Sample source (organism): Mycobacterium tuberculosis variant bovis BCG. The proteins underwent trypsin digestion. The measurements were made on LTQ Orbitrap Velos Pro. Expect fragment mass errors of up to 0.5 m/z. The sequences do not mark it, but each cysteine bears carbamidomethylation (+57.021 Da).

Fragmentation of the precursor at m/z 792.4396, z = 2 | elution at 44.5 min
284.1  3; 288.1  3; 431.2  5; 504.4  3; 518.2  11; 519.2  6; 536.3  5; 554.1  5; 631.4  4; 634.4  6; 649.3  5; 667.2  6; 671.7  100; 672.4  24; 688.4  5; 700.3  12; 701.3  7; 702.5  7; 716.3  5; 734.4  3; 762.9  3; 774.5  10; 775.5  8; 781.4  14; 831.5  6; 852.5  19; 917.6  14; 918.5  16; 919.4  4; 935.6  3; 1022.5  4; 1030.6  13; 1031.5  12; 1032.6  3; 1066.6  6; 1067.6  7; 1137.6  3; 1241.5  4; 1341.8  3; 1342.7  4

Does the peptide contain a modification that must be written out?
The answer is yes: methylation on E12.

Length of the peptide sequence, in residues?
The peptide has 14 residues.

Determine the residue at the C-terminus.
Arginine, R.

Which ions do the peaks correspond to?
288.1 = y2 +LR | 431.2 = y3 +E[Methyl] | 518.2 = y4 +S | 631.4 = y5 +L | 702.5 = y6 +A | 917.6 = y8 +SQ | 1030.6 = y9 +I | 1341.8 = y12 +PDV | 671.7 = y12²⁺ | 667.2 = b6 | 1066.6 = b10 | 536.3 = b5-H2O | 649.3 = b6-H2O | 935.6 = b9-H2O

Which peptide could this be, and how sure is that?
EIPDVISQALSE[Methyl]LR
Est. probability: 0.85
Other candidates: none close

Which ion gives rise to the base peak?
Assignment for m/z 671.7: y12²⁺, i.e. the last 12 residues (PDVISQALSELR), charge 2+.